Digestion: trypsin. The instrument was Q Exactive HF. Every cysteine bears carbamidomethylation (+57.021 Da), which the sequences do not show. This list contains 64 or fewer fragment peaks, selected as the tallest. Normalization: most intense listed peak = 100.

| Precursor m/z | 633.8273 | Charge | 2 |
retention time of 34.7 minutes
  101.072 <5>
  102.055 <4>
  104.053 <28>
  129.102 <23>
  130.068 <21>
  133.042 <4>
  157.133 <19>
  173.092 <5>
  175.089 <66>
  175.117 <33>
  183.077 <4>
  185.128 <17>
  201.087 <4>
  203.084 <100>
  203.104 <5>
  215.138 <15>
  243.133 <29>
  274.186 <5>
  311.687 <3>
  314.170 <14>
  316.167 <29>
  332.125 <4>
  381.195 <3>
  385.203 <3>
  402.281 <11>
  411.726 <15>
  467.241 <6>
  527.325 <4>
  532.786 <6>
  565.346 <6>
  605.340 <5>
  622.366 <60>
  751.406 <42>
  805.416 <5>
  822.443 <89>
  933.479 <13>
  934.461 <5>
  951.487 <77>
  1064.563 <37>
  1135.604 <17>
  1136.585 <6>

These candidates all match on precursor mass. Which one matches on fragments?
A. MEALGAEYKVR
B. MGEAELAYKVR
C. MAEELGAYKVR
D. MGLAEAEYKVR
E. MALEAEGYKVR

Final answer: E, MALEAEGYKVR. Matches (b and y ions) = 8 for A, 5 for B, 9 for C, 5 for D and 15 for E.

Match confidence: 0.99
Ions assigned:
- 175.117: y1
- 274.186: y2
- 402.281: y3
- 565.346: y4
- 622.366: y5
- 311.687: y5++
- 751.406: y6
- 822.443: y7
- 411.726: y7++
- 951.487: y8
- 1064.563: y9
- 532.786: y9++
- 1135.604: y10
- 203.084: b2
- 316.167: b3
- 605.340: y5-NH3
- 805.416: y7-NH3
- 933.479: y8-H2O
- 934.461: y8-NH3
- 467.241: y8-H2O++
- 175.089: a2
- 157.133: internal AL-CO
- 173.092: internal EA-CO
- 183.077: internal EA-H2O
- 185.128: internal AL
- 201.087: internal EA
- 215.138: internal LE-CO
- 243.133: internal LE
- 314.170: internal ALE
- 102.055: E immonium
- 104.053: M immonium